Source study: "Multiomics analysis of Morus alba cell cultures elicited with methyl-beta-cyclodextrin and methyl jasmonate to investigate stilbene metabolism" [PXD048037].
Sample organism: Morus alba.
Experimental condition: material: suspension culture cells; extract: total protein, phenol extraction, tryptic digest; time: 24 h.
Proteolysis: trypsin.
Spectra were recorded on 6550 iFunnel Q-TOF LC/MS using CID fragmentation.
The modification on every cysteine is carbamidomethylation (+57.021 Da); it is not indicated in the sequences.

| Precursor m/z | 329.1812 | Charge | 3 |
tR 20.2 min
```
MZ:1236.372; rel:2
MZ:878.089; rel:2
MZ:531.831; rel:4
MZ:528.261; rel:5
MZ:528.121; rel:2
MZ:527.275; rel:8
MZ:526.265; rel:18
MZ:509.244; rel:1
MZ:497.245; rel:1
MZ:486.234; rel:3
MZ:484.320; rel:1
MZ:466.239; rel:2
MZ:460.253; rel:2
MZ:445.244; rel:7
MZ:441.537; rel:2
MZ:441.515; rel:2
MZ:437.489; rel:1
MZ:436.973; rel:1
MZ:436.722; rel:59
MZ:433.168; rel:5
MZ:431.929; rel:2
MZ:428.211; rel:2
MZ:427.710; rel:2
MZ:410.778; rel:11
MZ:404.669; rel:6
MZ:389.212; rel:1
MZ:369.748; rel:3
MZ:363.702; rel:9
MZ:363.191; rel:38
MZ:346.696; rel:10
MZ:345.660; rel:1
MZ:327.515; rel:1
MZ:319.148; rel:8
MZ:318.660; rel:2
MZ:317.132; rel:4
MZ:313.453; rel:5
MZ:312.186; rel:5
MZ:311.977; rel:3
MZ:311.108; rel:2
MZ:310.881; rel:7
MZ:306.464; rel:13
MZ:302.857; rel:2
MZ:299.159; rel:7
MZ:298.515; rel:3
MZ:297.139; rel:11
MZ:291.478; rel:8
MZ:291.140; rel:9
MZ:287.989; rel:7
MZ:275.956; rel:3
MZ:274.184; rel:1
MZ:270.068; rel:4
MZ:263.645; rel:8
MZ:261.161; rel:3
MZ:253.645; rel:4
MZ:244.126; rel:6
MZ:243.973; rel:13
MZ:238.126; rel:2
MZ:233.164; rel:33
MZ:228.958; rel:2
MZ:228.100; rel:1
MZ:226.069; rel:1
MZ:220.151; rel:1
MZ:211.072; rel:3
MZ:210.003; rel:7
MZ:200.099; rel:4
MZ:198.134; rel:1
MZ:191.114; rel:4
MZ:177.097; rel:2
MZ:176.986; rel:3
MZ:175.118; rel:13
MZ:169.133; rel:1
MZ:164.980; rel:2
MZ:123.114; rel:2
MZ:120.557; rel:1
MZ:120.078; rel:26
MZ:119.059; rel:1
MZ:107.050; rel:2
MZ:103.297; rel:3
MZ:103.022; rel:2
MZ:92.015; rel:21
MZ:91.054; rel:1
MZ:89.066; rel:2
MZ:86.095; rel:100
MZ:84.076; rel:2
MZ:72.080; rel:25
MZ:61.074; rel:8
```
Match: LFAQHVDR [fairly confident, 90%]
Elemental formula: C44H68N14O12; Monoisotopic mass: 984.5141 Da; Bond coverage: 5 of 7; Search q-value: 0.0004; From protein: Uncharacterized protein (L484_008900, W9RSV6)
Peak identities: imm(V) (72.08); imm(L/I) (86.10); imm(F) (120.08); y1 (175.12); a2 (233.16); b2 (261.16); y4^2 (263.65); b5^2 (299.16); y5-H2O^2 (318.66); y6^2 (363.19); y3 (389.21); y7-H2O^2 (427.71); y7-NH3^2 (428.21); y7^2 (436.72); b4 (460.25); y4-NH3 (509.24); y4 (526.27)